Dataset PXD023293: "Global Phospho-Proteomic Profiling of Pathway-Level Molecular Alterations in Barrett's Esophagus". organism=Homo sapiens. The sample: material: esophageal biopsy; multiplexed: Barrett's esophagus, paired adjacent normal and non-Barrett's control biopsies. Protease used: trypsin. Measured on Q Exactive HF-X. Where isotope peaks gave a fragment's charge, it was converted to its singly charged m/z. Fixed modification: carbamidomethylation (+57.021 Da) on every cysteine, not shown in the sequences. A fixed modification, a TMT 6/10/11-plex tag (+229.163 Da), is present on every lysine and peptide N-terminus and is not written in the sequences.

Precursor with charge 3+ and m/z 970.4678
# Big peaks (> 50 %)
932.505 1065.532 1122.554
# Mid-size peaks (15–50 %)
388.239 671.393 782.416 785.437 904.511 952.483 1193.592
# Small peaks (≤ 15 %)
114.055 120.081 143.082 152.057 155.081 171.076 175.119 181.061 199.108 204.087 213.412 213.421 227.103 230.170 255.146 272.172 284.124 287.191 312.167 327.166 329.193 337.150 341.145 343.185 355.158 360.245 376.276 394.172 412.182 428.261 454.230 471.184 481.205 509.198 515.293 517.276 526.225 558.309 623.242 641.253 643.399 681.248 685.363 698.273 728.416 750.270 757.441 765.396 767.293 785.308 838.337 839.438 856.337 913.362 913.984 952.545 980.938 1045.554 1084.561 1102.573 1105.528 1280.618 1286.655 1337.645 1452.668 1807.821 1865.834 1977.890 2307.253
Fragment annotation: y1 at 175.12 | y2 at 272.17 | y3 at 329.19 | y4 at 428.26 | y5 at 515.29 | y7 at 685.36 | y7^2 at 343.19 | y8 at 782.42 | y9 at 839.44 | y10 at 952.48 | y11 at 1065.53 | y12 at 1122.55 | y13 at 1193.59 | y14 at 1280.62 | y15 at 1337.65 | y16 at 1452.67 | y20 at 1807.82 | y22 at 1977.89 | b1 at 287.19 | b2 at 388.24 | b4 at 558.31 | b5 at 671.39 | b6 at 728.42 | b7 at 785.44 | b8 at 932.51 | b9 at 1045.55 | b10 at 1102.57 | b12 at 1286.66 | y2-NH3 at 255.15 | y3-NH3 at 312.17 | y8-NH3 at 765.40 | y12-NH3 at 1105.53 | y22-NH3^2 at 980.94 | b10-H2O at 1084.56 | a2 at 360.25 | a5 at 643.40 | a7 at 757.44 | a8 at 904.51 | P(+15.99)G-CO internal at 143.08 | GP internal at 155.08 | P(+15.99)G internal at 171.08 | P(+15.99)P(+15.99)-CO internal at 199.11 | P(+15.99)P(+15.99) internal at 227.10 | GP(+15.99)P(+15.99) internal at 284.12 | GP(+15.99)P(+15.99)G internal at 341.15 | P(+15.99)GPSG internal at 412.18 | PP(+15.99)GSV internal at 454.23 | PSGND internal at 471.18 | P(+15.99)GPSGN internal at 526.23 | imm(F) at 120.08 | cleaved tag at 230.17
Interpretation: GTP(+15.99)GIGGFP(+15.99)GPSGNDGSAGP(+15.99)P(+15.99)GPP(+15.99)GSVGPR
Posterior probability: 75%
Other possibilities: other (prob. 25%)
Observed mass: 2908.382 Da